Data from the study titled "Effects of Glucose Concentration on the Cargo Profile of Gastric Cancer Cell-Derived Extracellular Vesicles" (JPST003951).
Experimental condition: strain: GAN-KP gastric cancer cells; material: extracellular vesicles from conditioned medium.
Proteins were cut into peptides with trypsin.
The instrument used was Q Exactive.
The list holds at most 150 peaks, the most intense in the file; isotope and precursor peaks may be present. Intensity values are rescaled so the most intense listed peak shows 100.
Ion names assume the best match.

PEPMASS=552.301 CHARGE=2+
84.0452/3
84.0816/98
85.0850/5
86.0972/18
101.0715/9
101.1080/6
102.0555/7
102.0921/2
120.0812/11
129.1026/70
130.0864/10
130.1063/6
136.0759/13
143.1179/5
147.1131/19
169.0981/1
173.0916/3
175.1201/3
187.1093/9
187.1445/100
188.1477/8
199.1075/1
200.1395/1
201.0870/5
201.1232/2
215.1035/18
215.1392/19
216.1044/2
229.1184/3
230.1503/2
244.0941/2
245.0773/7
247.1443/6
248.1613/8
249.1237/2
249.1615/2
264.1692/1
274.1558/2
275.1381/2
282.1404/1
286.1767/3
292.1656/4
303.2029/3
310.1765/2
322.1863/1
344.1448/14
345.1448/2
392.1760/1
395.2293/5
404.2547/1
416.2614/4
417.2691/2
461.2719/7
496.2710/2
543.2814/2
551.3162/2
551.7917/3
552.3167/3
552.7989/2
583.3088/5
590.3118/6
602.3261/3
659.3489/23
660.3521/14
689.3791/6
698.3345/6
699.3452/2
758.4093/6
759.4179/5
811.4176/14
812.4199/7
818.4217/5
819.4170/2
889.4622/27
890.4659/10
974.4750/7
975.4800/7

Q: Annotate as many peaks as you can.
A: y1 +K (147.1131); y3 +GV (303.2029); y4 +T (404.2547); y5 +G (461.2719); y6 +E (590.3118); y7 +V (689.3791); y8 +E (818.4217); y9 +A (889.4622); b2 +TI (215.1392); b3 +A (286.1767); y1-H2O (129.1026); y1-NH3 (130.0864); b5-H2O (496.2710); a2 (187.1445); immonium E-H2O (84.0452); immonium K-NH3 (84.0816); immonium L/I (86.0972); immonium K (101.1080); immonium E (102.0555); immonium K-NH3 isotope (85.0850); y1-H2O isotope (130.1063); a2 isotope (188.1477); y9 isotope (890.4659)

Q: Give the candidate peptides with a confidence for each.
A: TIAEVEGTGVK (99%)